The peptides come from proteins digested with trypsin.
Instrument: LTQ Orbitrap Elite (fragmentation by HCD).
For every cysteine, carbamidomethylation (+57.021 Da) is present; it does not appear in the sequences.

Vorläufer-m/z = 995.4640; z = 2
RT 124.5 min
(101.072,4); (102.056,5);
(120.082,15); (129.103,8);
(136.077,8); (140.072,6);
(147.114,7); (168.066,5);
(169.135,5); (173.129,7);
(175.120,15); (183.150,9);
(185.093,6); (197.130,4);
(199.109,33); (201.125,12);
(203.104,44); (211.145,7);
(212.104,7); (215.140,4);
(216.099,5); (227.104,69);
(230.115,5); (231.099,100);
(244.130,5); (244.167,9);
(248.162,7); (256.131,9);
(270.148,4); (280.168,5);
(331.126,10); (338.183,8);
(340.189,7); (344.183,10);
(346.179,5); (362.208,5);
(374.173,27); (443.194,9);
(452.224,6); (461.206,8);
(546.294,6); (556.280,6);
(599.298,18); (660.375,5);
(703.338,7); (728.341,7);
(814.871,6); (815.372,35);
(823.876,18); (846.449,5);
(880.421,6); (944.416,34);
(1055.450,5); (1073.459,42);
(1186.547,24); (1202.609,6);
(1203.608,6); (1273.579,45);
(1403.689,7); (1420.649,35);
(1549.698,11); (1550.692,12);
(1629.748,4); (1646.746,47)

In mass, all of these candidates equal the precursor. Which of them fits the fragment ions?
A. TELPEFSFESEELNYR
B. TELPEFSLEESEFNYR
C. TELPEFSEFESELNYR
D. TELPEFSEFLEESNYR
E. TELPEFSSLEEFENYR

Candidate B, TELPEFSLEESEFNYR. Count the b and y ions that match: 12 for A, 17 for B, 12 for C, 12 for D and 13 for E.

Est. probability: 99%
Explained peaks: 102.056 (imm E), 120.082 (imm F), 136.077 (imm Y), 173.129 (int SL-CO), 175.120 (y1), 183.150 (int LP-CO), 199.109 (int PE-CO), 201.125 (int SL), 203.104 (a2), 211.145 (int LP), 227.104 (int PE), 231.099 (b2), 338.183 (y2), 340.189 (int ELP), 344.183 (b3), 374.173 (int PEF), 452.224 (y3), 461.206 (int PEFS), 599.298 (y4), 703.338 (int PEFSLE), 728.341 (y5), 814.871 (y13-H2O²⁺), 815.372 (y6), 823.876 (y13²⁺), 880.421 (y14²⁺), 944.416 (y7), 1055.450 (y8-H2O), 1073.459 (y8), 1186.547 (y9), 1273.579 (y10), 1420.649 (y11), 1549.698 (y12), 1550.692 (y12 isotope), 1646.746 (y13)